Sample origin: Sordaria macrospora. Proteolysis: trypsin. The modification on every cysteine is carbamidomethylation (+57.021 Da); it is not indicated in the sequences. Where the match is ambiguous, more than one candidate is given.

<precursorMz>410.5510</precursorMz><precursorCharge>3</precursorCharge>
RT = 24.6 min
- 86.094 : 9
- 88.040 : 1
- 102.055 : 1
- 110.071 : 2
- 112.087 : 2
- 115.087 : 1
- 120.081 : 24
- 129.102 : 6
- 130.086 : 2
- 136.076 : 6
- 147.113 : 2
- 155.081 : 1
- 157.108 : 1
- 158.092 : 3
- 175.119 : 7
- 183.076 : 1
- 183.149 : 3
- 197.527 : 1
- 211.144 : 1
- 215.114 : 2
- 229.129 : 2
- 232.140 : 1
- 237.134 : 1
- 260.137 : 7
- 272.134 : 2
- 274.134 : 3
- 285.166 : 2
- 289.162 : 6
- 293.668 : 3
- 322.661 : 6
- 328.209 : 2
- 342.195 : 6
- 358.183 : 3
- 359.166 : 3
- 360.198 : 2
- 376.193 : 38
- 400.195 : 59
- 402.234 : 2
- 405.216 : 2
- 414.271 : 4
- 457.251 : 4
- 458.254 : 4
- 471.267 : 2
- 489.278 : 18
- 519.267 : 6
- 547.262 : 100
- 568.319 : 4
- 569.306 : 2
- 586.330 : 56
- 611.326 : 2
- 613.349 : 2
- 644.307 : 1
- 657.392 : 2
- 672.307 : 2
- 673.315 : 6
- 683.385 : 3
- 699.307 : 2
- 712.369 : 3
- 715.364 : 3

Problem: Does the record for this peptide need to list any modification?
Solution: No, none to report.

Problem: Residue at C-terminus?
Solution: R = arginine.

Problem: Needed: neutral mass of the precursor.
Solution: Mass (neutral) 1228.631 Da, computed as (m/z − 1.00728) × 3.

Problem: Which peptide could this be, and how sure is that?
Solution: RQDFPPLSGGR
Probability: 99%

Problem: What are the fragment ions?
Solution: 86.094 L/I immonium, 88.040 D immonium, 112.087 R-17 immonium, 120.081 F immonium, 157.108 y1-18, 158.092 y1-17, 175.119 y1, 183.149 int. PL-28, 211.144 int. PL, 215.114 y2-17, 232.140 y2, 272.134 y3-17, 274.134 b4^2, 285.166 b2, 289.162 y3, 293.668 y6^2, 322.661 b5^2, 342.195 y7^2, 358.183 y4-18, 359.166 y4-17, 376.193 y4, 400.195 b3, 471.267 y5-18, 489.278 y5, 519.267 b10-18^2, 547.262 b4, 568.319 y6-18, 569.306 y6-17, 586.330 y6, 644.307 b5, 683.385 y7

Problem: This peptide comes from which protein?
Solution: LsmAD domain-containing protein (SMACR_04147, A0A8S8ZR90), residues 166 to 176.

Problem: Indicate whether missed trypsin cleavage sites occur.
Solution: It contains 1, located after R1.

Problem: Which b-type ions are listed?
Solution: b2, b3, b4 and b5.